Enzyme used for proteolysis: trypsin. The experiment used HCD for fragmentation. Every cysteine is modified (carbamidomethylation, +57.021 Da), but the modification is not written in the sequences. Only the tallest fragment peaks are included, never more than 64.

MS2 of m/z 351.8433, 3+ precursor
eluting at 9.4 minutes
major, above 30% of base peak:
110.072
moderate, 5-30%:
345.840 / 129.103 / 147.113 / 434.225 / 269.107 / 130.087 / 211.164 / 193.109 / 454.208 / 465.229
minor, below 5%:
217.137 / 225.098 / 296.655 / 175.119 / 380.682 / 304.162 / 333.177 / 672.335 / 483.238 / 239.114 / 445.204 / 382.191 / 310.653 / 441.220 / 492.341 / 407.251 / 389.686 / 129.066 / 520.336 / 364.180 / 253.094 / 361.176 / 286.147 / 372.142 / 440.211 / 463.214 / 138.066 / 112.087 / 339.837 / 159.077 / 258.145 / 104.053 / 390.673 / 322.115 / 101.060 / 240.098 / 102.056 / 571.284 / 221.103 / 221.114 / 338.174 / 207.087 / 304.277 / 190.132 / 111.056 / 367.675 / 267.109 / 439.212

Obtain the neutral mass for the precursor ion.
1052.508 Da [(m/z − 1.00728) × 3].

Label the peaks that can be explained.
mz,ion
147.113,y1
333.177,y3
434.225,y4
571.284,y5
286.147,y5++
672.335,y6
269.107,b2
382.191,b3
483.238,b4
310.653,b5++
361.176,b6++
389.686,b7++
454.208,b8++
129.103,y1-H2O
130.087,y1-NH3
258.145,y2-H2O
364.180,b3-H2O
465.229,b4-H2O
380.682,b7-H2O++
445.204,b8-H2O++
345.840,precursor-H2O+++
159.077,internal TG
221.103,internal TH-H2O
239.114,internal TH
102.056,E immonium
104.053,M immonium
110.072,H immonium

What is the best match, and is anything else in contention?
1. HMITHTGEK, 99%

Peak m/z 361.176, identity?
The m/z 361.176 peak is b6++, meaning the first 6 residues (HMITHT), charge 2+.

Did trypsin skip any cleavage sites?
There are none.